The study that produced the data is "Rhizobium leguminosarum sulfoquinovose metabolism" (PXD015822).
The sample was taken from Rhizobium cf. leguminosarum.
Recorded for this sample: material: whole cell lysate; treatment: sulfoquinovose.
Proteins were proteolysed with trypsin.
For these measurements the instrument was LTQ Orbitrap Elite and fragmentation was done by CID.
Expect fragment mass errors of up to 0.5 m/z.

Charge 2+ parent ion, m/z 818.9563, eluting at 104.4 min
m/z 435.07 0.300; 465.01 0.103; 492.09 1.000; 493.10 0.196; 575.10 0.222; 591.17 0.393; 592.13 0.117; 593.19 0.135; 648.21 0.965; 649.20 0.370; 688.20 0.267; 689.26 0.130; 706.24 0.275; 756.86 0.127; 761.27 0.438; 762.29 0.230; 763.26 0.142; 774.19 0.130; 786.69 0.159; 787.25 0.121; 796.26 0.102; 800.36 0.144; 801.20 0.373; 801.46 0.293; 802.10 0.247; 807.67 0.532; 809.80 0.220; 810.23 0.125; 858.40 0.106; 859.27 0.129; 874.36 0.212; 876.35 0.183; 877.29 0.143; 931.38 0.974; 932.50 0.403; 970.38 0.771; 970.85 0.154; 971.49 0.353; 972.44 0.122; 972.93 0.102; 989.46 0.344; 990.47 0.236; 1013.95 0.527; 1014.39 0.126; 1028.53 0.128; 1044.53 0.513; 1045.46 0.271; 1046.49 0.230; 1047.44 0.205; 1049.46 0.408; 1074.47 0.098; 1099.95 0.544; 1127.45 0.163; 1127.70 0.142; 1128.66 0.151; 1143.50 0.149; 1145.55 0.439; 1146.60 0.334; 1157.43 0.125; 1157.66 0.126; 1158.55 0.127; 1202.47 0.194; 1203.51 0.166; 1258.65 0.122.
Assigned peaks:
435.07,y3 +PYR
492.09,y4 +G
591.17,y5 +V
648.21,y6 +G
761.27,y7 +I
874.36,y8 +L
931.38,y9 +G
1044.53,y10 +L
1157.66,y11 +I
1258.65,y12 +T
593.19,b6
706.24,b7 +L
876.35,b9 +GL
989.46,b10 +I
1145.55,b12 +GV
1202.47,b13 +G
575.10,b6-H2O
688.20,b7-H2O
858.40,b9-H2O
1028.53,b11-H2O
1127.45,b12-H2O
809.80,p-H2O++
493.10,y4 isotope
592.13,y5 isotope
649.20,y6 isotope
689.26,b7-H2O isotope
762.29,y7 isotope
932.50,y9 isotope
990.47,b10 isotope
1045.46,y10 isotope
1146.60,b12 isotope
1203.51,b13 isotope
Rank 1: ASGYTILGLIGVGPYR 0.99
Modified residues: none | Precursor error: -0.2 ppm | Measured neutral mass: 1635.898 Da